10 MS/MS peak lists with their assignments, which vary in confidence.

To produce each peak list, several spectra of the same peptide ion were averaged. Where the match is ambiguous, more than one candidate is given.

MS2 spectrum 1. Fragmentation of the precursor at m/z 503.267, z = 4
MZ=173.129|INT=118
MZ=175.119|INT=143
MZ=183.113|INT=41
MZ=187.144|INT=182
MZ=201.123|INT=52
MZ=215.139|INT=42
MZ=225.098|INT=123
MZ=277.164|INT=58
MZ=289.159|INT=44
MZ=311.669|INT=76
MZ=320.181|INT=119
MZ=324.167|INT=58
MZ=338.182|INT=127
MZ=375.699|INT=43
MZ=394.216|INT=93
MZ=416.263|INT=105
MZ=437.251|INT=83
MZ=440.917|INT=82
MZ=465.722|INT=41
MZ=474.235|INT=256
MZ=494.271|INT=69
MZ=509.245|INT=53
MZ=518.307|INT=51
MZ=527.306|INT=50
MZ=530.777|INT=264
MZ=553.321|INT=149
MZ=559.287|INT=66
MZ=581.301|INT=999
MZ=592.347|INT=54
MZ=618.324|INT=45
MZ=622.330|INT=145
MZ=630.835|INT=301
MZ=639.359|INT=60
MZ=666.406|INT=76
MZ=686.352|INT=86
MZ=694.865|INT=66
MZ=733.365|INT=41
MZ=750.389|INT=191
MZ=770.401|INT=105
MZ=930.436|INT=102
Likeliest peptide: LSHVGQQVTLC(cam)GWVNRR, probability 99%
Assigned peaks:
175.12	y(1)
394.22	y(6)²⁺
474.24	y(7)²⁺
530.78	y(8)²⁺
581.30	y(9)²⁺
630.84	y(10)²⁺
694.87	y(11)²⁺
201.12	b(2)
338.18	b(3)
437.25	b(4)
494.27	b(5)
622.33	b(6)
311.67	b(6)²⁺
750.39	b(7)
375.70	b(7)²⁺
527.31	y(4)-NH3
770.40	y(6)-NH3
930.44	y(7)-NH3
465.72	y(7)-NH3²⁺
686.35	y(11)-NH3²⁺
183.11	b(2)-H2O
733.37	b(7)-NH3
173.13	a(2)
187.14	internal-TL-CO
215.14	internal-TL
225.10	internal-SH
324.17	internal-SHV

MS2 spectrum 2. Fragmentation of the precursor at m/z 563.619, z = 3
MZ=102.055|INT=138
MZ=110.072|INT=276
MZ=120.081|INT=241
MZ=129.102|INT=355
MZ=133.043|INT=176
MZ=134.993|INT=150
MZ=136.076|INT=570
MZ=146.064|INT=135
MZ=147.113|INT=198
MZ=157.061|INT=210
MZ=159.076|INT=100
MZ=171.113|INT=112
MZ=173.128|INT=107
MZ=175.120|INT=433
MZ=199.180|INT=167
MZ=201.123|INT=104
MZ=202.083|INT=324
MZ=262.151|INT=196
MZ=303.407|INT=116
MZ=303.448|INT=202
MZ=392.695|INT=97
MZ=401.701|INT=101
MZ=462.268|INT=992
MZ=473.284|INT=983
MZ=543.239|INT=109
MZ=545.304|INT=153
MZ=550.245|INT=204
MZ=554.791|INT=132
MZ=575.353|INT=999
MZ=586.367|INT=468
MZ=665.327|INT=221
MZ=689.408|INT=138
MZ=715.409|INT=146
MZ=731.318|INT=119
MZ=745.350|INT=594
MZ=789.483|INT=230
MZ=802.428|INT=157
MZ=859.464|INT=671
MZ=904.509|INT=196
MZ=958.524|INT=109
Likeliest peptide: (ac)-MEKHYVGSEIGQLR, probability 98%
Assigned peaks:
175.12	y(1)
473.28	y(4)
586.37	y(5)
715.41	y(6)
859.46	y(8)
958.52	y(9)
731.32	b(5)
550.25	b(4)-H2O
543.24	b(9)-H2O²⁺
146.06	a(1)
102.06	imm(E)
110.07	imm(H)
136.08	imm(Y)

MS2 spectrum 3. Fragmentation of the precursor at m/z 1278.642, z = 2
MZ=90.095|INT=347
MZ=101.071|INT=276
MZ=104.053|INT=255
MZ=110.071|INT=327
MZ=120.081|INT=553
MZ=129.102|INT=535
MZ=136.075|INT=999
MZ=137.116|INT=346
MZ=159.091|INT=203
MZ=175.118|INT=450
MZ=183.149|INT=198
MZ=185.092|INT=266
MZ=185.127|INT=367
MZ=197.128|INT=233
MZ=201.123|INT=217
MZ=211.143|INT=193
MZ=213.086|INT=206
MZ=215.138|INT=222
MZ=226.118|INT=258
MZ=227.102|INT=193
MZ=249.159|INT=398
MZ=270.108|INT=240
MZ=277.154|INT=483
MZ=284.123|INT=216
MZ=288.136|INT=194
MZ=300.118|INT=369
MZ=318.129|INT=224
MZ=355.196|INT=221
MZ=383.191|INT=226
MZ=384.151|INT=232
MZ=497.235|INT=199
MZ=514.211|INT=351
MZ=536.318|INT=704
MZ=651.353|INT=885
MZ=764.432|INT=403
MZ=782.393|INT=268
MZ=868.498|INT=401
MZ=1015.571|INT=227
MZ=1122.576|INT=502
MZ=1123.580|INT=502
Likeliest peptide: LYYYPPDSNTVEVFPIGIGQAGR, probability 60%
Assigned peaks:
175.12	y(1)
868.50	y(9)
1015.57	y(10)
277.15	b(2)
249.16	a(2)
300.12	internal-PDS
101.07	imm(Q)
120.08	imm(F)
136.08	imm(Y)

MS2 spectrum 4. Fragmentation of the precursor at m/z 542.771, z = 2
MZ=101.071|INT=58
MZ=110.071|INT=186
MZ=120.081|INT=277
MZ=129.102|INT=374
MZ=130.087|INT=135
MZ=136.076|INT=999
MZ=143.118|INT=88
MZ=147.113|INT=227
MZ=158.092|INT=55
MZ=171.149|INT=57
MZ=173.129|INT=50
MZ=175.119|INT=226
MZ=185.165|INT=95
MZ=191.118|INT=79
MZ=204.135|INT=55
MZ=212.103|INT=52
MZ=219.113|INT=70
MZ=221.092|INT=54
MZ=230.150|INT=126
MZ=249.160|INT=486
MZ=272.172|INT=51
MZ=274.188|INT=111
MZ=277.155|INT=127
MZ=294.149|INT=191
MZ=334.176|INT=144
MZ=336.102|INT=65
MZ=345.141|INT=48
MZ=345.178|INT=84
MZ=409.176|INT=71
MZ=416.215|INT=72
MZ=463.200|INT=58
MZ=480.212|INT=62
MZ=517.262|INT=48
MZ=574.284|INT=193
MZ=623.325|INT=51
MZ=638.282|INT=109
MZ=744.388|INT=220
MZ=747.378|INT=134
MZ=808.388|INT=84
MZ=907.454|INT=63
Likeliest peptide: LYGLGTADM(ox)K, probability 99%
Assigned peaks:
147.11	y(1)
294.15	y(2)
409.18	y(3)
480.21	y(4)
638.28	y(6)
808.39	y(8)
277.16	b(2)
334.18	b(3)
129.10	y(1)-H2O
130.09	y(1)-NH3
230.15	y(2)-CH4SO
345.18	y(3)-CH4SO
416.22	y(4)-CH4SO
517.26	y(5)-CH4SO
574.28	y(6)-CH4SO
744.39	y(8)-CH4SO
907.45	y(9)-CH4SO
249.16	a(2)
221.09	internal-YG
345.14	internal-GTAD
136.08	imm(Y)

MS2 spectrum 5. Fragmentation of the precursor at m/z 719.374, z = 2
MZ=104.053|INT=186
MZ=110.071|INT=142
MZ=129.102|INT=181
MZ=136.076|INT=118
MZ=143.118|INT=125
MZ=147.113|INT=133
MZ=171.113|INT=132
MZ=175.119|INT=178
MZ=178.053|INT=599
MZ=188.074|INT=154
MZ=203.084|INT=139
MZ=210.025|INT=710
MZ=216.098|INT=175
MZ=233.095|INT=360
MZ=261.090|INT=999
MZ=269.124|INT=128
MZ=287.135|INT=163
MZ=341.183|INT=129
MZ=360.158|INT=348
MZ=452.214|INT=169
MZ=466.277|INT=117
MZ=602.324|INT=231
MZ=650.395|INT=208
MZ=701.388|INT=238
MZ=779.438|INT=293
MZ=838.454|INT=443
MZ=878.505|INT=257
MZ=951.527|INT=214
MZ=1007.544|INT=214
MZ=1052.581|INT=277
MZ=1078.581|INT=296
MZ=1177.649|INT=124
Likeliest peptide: MEVAEVEALYRK, probability 99%
Assigned peaks:
147.11	y(1)
466.28	y(3)
650.40	y(5)
779.44	y(6)
878.51	y(7)
1007.54	y(8)
1078.58	y(9)
1177.65	y(10)
261.09	b(2)
360.16	b(3)
129.10	y(1)-H2O
233.10	a(2)
143.12	internal-VA-CO
171.11	internal-VA
104.05	imm(M)
136.08	imm(Y)

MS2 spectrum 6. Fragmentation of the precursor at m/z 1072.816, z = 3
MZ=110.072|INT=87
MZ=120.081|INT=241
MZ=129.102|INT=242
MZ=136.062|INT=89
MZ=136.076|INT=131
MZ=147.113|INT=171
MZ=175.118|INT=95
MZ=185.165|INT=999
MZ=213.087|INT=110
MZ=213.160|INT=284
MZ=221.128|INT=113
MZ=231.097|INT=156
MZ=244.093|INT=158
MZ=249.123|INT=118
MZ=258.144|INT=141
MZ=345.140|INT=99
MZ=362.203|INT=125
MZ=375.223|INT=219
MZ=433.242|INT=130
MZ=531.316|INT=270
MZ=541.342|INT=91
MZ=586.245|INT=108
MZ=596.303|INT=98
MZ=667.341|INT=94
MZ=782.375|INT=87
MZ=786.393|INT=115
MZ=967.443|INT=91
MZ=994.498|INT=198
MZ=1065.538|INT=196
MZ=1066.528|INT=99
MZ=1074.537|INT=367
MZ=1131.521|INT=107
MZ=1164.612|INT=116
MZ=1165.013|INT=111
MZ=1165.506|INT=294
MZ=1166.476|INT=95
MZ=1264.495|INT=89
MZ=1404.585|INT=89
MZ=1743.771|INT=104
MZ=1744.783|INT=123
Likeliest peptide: LVGGETAEMPGMYHGEDYDVAGFC(cam)VGVVEK, probability 90%
Assigned peaks:
147.11	y(1)
375.22	y(3)
531.32	y(5)
994.50	y(9)
1065.54	y(10)
1164.61	y(11)
1743.77	y(16)
1165.01	y(21)²⁺
213.16	b(2)
129.10	y(1)-H2O
258.14	y(2)-H2O
967.44	b(10)-H2O
185.17	a(2)
213.09	internal-ET-H2O
231.10	internal-ET
244.09	internal-GGE
345.14	internal-GGET
586.25	internal-PGMYH
110.07	imm(H)
120.08	imm(F)
136.08	imm(Y)
1066.53	y(10)+i
1165.51	y(21)²⁺+i
1744.78	y(16)+i

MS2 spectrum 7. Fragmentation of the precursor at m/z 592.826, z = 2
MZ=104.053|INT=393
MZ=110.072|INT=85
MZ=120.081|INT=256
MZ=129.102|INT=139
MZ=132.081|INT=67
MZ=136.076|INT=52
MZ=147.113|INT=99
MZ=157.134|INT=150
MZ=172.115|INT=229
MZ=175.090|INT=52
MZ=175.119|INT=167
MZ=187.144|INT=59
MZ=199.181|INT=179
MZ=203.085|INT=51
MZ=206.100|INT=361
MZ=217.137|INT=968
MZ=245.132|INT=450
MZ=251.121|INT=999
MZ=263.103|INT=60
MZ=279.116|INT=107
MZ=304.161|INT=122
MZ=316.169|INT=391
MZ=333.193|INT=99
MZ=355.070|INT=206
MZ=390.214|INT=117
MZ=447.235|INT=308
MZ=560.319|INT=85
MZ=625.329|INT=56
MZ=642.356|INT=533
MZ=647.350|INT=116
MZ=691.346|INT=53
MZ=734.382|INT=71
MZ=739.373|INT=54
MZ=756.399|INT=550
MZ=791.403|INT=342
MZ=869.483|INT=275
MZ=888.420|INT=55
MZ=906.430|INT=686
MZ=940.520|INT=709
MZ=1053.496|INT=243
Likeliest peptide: MIAINPLQER, probability 99%
Assigned peaks:
175.12	y(1)
304.16	y(2)
642.36	y(5)
756.40	y(6)
869.48	y(7)
940.52	y(8)
245.13	b(2)
316.17	b(3)
625.33	y(5)-NH3
739.37	y(6)-NH3
217.14	a(2)
104.05	imm(M)

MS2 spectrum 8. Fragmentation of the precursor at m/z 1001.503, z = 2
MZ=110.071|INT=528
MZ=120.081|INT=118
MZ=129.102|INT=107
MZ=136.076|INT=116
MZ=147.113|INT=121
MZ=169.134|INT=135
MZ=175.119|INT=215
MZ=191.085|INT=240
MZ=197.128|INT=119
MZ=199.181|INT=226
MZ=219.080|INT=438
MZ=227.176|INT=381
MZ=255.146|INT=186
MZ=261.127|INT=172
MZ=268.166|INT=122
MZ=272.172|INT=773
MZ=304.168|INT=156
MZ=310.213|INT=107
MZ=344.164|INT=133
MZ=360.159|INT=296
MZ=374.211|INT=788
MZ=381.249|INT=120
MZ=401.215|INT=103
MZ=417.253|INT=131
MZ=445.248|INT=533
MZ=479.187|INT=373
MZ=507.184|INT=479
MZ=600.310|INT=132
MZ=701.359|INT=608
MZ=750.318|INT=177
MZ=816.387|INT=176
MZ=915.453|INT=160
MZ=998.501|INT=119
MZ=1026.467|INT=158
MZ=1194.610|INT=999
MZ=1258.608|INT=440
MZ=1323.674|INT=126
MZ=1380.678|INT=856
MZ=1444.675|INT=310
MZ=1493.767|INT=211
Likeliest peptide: LLM(ox)AIGEPVM(ox)VDTAQEPR, probability 99%
Assigned peaks:
175.12	y(1)
272.17	y(2)
401.22	y(3)
600.31	y(5)
701.36	y(6)
816.39	y(7)
915.45	y(8)
1258.61	y(11)
1444.68	y(13)
227.18	b(2)
374.21	b(3)
445.25	b(4)
255.15	y(2)-NH3
998.50	y(9)-CH4SO
1194.61	y(11)-CH4SO
1380.68	y(13)-CH4SO
1493.77	y(14)-CH4SO
310.21	b(3)-CH4SO
381.25	b(4)-CH4SO
199.18	a(2)
417.25	a(4)
169.13	internal-PV-CO
191.09	internal-M(ox)A-CO
197.13	internal-PV
219.08	internal-M(ox)A
261.13	internal-LM(ox)
344.16	internal-PVM(ox)

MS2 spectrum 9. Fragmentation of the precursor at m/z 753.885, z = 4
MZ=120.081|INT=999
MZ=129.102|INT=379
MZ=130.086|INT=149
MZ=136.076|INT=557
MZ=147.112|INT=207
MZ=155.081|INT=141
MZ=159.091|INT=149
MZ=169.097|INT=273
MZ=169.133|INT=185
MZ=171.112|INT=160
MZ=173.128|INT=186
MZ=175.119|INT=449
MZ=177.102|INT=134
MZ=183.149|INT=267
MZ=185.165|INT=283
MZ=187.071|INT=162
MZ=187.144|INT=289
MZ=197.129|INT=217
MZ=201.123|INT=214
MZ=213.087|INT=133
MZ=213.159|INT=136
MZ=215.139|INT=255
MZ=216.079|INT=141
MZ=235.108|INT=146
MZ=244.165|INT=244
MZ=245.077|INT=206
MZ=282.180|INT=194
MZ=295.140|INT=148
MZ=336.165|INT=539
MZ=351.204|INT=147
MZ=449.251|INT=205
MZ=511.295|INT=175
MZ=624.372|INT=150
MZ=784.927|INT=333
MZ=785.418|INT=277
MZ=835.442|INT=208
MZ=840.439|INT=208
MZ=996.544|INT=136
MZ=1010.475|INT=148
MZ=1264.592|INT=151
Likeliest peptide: LTQPAIC(cam)MADELTPSQFLELDKNHLK, probability 90%
Assigned peaks:
147.11	y(1)
996.54	y(8)
784.93	y(13)²⁺
835.44	y(14)²⁺
215.14	b(2)
511.30	b(5)
624.37	b(6)
129.10	y(1)-H2O
130.09	y(1)-NH3
197.13	b(2)-H2O
187.14	a(2)
282.18	internal-PAI
120.08	imm(F)
785.42	y(13)²⁺+i

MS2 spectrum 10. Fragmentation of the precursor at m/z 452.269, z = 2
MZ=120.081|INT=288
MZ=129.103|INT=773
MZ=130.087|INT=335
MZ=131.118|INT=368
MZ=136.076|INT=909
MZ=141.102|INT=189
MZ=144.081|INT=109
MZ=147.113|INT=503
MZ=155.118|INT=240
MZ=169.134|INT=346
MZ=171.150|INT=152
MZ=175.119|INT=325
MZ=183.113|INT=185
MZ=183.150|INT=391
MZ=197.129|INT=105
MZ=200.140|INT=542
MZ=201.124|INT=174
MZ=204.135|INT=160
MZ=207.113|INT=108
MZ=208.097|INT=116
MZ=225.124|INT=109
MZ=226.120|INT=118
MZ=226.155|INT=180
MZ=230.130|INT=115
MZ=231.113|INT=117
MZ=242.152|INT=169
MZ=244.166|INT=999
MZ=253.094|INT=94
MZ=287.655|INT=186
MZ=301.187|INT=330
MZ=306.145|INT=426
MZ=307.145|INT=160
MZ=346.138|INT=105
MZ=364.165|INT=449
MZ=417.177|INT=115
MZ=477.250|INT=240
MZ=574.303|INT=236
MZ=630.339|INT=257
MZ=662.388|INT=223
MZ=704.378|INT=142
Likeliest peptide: LQAYALPK, probability 90%
Assigned peaks:
147.11	y(1)
244.17	y(2)
662.39	y(6)
242.15	b(2)
129.10	y(1)-H2O
130.09	y(1)-NH3
226.16	y(2)-H2O
574.30	y(5)-NH3
287.66	y(5)-NH3²⁺
225.12	b(2)-NH3
306.15	internal-AYA
136.08	imm(Y)
307.15	internal-AYA+i

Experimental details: The biological source of the sample is Escherichia coli. Fragmentation method: HCD.